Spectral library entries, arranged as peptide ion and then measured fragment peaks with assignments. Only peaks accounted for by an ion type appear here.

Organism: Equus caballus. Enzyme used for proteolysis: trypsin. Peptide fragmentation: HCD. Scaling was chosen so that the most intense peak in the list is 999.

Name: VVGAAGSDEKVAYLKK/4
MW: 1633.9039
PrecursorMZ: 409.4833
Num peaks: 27
143.081 39 internal-AA
143.117 57 internal-VA-CO
147.113 473 y1
157.097 128 internal-VG
171.113 111 internal-VA
171.149 999 a2
199.144 152 b2
200.103 96 internal-GAA
207.113 131 internal-AY-CO
216.098 47 internal-AGS
228.133 35 internal-VGA
235.107 49 internal-AY
240.134 157 internal-EK-H2O
242.186 161 internal-LK
245.077 53 internal-DE
256.166 46 b3
257.197 45 y2-H2O
258.144 52 internal-EK
275.208 265 y2
331.123 49 internal-AGSD
334.176 101 internal-VAY
388.292 140 y3
551.355 150 y4
622.397 220 y5
654.861 205 y12^2
721.465 242 y6
849.555 118 y7
Est. probability: 99%

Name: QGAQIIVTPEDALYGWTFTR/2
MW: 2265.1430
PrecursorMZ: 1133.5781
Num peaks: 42
168.076 49 b2-H2O
175.119 131 y1
186.088 127 b2
200.103 226 internal-AQ
214.155 85 internal-QI-CO
227.175 49 internal-II
239.114 71 b3-H2O
240.097 194 b3-NH3
242.150 165 internal-QI
257.124 760 b3
313.187 61 internal-AQI
342.129 75 internal-PED
355.234 74 internal-QII
367.172 348 b4-H2O
368.156 802 b4-NH3
370.208 269 internal-GAQI
385.182 437 b4
413.166 61 internal-PEDA
423.236 63 y3
470.272 143 a5
480.256 198 b5-H2O
481.240 607 b5-NH3
498.266 284 b5
524.282 114 y4
526.249 57 internal-PEDAL
583.357 56 a6
593.342 99 b6-H2O
594.326 130 b6-NH3
611.351 95 b6
767.382 164 y6
930.447 126 y7
1043.530 63 y8
1114.567 662 y9
1229.595 128 y10
1438.672 47 y12-NH3
1455.690 999 y12
1538.735 46 y13-H2O
1556.738 571 y13
1637.796 48 y14-H2O
1655.808 589 y14
1768.889 431 y15
1881.974 107 y16
Est. probability: 99%